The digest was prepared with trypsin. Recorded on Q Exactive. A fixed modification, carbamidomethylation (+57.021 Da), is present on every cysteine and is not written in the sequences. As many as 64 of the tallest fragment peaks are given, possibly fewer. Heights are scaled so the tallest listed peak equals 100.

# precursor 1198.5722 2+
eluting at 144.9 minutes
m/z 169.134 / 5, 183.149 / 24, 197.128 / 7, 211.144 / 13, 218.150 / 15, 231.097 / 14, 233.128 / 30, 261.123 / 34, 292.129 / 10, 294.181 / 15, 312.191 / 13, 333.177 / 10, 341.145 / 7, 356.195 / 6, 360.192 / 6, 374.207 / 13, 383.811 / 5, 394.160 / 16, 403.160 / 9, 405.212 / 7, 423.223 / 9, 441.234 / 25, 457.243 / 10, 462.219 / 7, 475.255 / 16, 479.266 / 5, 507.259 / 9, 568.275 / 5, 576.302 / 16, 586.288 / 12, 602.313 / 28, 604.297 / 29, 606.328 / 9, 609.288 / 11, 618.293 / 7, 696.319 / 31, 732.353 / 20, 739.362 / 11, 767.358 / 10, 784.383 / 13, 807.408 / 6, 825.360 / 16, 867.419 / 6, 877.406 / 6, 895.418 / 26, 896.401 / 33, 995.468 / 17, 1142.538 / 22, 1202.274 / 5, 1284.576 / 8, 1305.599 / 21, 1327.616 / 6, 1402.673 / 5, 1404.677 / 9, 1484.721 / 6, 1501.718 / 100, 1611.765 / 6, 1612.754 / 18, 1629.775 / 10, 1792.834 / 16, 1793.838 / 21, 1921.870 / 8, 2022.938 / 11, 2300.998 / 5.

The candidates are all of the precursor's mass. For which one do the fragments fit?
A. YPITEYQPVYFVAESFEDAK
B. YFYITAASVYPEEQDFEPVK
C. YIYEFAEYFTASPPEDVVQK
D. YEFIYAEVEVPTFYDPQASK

YPITEYQPVYFVAESFEDAK, listed as A. b and y ion matches: 22 for A, 1 for B, 1 for C and 0 for D.

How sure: confident, 99%
Fragment assignments: y(13) at 1501.718, b(2) at 261.123, y(8) at 896.401, y(6) at 696.319, a(2) at 233.128, b(5) at 604.297, b(7) at 895.418, int(PITE) at 441.234, int(PI-CO) at 183.149, y(10) at 1142.538, y(11) at 1305.599, y(15) 13C at 1793.838, int(PITEYQ) at 732.353, y(14)-NH3 at 1612.754, y(9) at 995.468, a(5) at 576.302, int(TEY) at 394.160, y(15) at 1792.834, b(4) at 475.255, y(7) at 825.360, int(PIT-H2O) at 294.181, y(2) at 218.150, int(TE) at 231.097, int(PIT) at 312.191, b(3) at 374.207, int(PI) at 211.144, b(5)-H2O at 586.288, y(17) at 2022.938, a(6) at 739.362, y(5) at 609.288, b(4)-H2O at 457.243, y(3) at 333.177, y(14) at 1629.775, b(6) at 767.358, int(YQ) at 292.129, int(PVYF) at 507.259, y(12) at 1404.677, int(PVYFV) at 606.328, y(16) at 1921.870, y(4) at 462.219, int(PV) at 197.128, b(3)-H2O at 356.195, y(14)-H2O at 1611.765, a(7) at 867.419, int(PVY) at 360.192, b(7)-H2O at 877.406, int(PV-CO) at 169.134